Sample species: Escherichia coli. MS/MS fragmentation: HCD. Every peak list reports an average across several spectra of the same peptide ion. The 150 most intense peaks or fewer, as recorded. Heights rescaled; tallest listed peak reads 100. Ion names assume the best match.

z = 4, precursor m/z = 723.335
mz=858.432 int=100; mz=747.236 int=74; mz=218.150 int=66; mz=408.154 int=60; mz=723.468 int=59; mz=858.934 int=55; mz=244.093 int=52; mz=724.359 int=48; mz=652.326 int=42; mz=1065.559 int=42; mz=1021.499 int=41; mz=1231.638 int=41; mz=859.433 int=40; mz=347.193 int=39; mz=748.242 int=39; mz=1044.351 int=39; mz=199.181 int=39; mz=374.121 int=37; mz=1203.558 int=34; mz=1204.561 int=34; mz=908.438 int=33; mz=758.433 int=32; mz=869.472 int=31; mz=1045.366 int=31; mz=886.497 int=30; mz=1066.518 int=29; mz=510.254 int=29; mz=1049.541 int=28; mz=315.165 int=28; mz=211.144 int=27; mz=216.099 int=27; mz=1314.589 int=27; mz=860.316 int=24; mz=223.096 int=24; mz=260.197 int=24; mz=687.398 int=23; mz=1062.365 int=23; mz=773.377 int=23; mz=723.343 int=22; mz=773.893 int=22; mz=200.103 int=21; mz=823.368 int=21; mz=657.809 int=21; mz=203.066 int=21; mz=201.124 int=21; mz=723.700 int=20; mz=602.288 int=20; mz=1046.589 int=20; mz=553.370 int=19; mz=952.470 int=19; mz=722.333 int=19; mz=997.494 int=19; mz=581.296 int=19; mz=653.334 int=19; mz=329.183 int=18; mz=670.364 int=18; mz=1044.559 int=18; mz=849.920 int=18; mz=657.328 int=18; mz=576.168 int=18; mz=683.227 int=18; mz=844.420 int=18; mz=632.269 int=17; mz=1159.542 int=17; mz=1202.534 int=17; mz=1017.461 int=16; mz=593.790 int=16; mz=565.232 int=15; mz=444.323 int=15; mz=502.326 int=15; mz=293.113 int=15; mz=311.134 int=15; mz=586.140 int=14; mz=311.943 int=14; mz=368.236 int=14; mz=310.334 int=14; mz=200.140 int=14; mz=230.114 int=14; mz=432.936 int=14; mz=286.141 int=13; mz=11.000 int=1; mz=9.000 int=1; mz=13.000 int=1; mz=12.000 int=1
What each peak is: 858.43 is y16++ | 747.24 is b6 | 218.15 is y2 | 858.93 is y16++ iso1 | 652.33 is y6 | 859.43 is y16++ iso2 | 347.19 is y3 | 748.24 is b6 iso1 | 1044.35 is b9-H2O | 374.12 is b6++ | 1203.56 is y11 | 1204.56 is y11 iso1 | 1045.37 is b9-H2O iso1 | 1066.52 is y10 | 510.25 is y4 | 1314.59 is y12-NH3 | 860.32 is b7 | 1062.37 is b9 | 773.38 is y14++ | 723.34 is prec++++ | 657.81 is y12-NH3++ | 203.07 is internal DS | 201.12 is y2-NH3 | 602.29 is y11++ | 581.30 is y5 | 653.33 is y6 iso1 | 329.18 is y3-H2O | 849.92 is y16-NH3++ | 576.17 is b4 | 293.11 is internal YE | 200.14 is y2-H2O | 286.14 is internal GLD
Top candidate: HC[Carbamidomethyl]MM[Oxidation]NGLDSIGLTLQHDDAIAAYEAK, uncertain; or HC[Carbamidomethyl]M[Oxidation]MNGLDSIGLTLQHDDAIAAYEAK, uncertain
These differ only in where the modification sits.
From protein: 3-isopropylmalate dehydratase small subunit (leuD, P30126) | Protein positions: 170-195 | Protein's organism: Escherichia coli